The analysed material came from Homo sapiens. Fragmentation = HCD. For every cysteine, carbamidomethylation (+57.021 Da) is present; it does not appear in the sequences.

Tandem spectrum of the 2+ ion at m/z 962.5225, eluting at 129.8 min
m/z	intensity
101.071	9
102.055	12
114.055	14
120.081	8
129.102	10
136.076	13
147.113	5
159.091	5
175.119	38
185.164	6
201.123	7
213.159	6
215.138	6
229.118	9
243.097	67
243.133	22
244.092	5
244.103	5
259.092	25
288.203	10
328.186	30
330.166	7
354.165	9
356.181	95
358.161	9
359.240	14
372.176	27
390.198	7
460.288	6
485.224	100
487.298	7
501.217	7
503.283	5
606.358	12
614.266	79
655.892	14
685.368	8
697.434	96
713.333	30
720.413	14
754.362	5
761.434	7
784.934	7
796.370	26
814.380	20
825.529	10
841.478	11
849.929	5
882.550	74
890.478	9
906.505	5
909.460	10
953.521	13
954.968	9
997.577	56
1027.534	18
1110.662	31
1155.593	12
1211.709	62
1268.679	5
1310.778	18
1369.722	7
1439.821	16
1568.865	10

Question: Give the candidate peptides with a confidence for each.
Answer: [+42.0106]-AELEEVTLDGKPLQALR (confidence 99%)

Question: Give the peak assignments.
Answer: imm Q at 101.071, imm E at 102.055, b1 at 114.055, y1 at 175.119, internal VT at 201.123, internal TL at 215.138, internal EV at 229.118, b2 at 243.097, internal EL at 243.133, internal EE at 259.092, y2 at 288.203, a3 at 328.186, internal EVT at 330.166, internal ELE-H2O at 354.165, b3 at 356.181, internal EEV at 358.161, y3 at 359.240, internal ELE at 372.176, b4 at 485.224, y4 at 487.298, internal ELEE at 501.217, y11 2+ at 606.358, b5 at 614.266, y12 2+ at 655.892, y6 at 697.434, b6 at 713.333, y13 2+ at 720.413, y14 2+ at 784.934, b7-H2O at 796.370, b7 at 814.380, y7 at 825.529, y15 2+ at 841.478, y8 at 882.550, b8-H2O at 909.460, prec-H2O 2+ at 953.521, y9 at 997.577, y10 at 1110.662, y11 at 1211.709, y12 at 1310.778, y13 at 1439.821, y14 at 1568.865

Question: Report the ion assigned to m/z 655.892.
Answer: The ion y12 2+ accounts for m/z 655.892: the last 12 residues (VTLDGKPLQALR), charge 2+.

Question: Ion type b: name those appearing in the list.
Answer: b1, b2, b3, b4, b5, b6 and b7.